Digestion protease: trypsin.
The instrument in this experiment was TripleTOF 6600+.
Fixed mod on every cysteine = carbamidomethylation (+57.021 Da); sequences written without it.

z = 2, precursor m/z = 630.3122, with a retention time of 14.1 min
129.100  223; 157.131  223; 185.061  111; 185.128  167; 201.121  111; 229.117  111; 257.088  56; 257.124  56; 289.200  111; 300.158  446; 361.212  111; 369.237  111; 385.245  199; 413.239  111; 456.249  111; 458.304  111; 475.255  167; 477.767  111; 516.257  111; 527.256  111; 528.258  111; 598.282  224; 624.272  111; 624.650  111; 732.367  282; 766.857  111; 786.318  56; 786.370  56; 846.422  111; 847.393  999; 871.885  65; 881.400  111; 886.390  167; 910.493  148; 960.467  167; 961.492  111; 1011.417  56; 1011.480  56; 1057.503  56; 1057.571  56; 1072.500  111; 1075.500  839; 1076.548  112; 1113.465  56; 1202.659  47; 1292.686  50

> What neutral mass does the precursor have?
From (m/z − 1.00728) × 2 we get 1258.610 Da.

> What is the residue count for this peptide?
Number of residues: 11.

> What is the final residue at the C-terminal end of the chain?
Arginine, symbol R.

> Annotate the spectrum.
y3	361.212
y4	475.255
y6	732.367
y7	847.393
y8	960.467
y9	1075.500
b2	185.128
b3	300.158
b4	413.239
b5	528.258
y9-H2O	1057.503
b8-H2O	881.400
a2	157.131
a4	385.245
internal-LD-CO	201.121
internal-LD	229.117

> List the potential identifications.
- ALDLDQENSVR, firm

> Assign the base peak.
The ion at m/z 847.393 is y7, corresponding to the last 7 residues (DQENSVR), charge 1+.

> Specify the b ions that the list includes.
b2, b3, b4 and b5.

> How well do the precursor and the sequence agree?
Calculated m/z: 630.3149; error: -4.4 ppm.